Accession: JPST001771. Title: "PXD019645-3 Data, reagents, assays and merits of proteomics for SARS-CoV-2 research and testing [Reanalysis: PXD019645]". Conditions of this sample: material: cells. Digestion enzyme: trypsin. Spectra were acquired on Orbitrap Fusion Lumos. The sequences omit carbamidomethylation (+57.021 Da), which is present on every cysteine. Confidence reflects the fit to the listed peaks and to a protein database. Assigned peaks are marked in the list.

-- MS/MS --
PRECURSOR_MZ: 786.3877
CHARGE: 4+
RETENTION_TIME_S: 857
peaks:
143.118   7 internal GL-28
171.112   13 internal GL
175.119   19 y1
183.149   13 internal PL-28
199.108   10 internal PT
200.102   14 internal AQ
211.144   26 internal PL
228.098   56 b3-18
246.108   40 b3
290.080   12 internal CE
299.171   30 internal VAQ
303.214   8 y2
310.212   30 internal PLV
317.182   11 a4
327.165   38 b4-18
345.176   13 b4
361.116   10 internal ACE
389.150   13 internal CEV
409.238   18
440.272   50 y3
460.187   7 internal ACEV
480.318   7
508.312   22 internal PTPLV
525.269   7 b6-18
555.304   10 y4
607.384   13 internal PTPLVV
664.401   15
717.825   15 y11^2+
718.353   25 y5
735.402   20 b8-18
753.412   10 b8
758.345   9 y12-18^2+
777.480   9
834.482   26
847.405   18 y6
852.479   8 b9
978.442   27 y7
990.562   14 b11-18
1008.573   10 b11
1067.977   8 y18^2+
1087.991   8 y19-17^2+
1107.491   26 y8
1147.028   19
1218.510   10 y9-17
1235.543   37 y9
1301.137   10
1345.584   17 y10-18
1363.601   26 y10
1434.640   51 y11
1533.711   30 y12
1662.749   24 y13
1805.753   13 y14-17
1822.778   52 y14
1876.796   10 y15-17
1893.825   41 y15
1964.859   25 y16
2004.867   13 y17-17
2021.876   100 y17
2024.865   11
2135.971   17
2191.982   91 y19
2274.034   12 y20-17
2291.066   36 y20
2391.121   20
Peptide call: SGTVPTPLVVGLGAACEVAQQEMEYDHKR
Reliability: firm
Elemental formula: C134H216N38O45S2; Mass error: -0.2 ppm; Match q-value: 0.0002; Neutral mass: 3141.522 Da; Order not shown by the fragments: S1-T3, P5-L8